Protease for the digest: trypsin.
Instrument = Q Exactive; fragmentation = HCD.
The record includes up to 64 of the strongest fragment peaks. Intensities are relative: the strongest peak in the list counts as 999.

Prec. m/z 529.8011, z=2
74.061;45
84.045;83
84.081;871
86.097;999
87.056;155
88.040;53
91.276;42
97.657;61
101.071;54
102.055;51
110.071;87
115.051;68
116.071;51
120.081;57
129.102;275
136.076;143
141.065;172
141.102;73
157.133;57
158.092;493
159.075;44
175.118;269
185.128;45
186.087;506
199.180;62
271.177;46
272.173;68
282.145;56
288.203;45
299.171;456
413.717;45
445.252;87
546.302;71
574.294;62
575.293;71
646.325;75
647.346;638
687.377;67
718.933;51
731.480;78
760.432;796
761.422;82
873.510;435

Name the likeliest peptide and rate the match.
1) NALLTK[GG]ER (confidence 0.99)

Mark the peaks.
175.12 is y_1, 546.30 is y_3, 647.35 is y_4, 760.43 is y_5, 873.51 is y_6, 186.09 is b_2, 299.17 is b_3, 282.15 is b_3-NH3, 87.06 is a_1, 158.09 is a_2, 271.18 is a_3, 157.13 is int AL-CO, 185.13 is int AL, 74.06 is immonium T, 84.05 is immonium E-H2O, 86.10 is immonium L/I, 102.06 is immonium E

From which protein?
Mitotic spindle assembly checkpoint protein MAD1 (Mad1l1, Q9WTX8), residues 401 to 408.

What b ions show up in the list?
b2 and b3.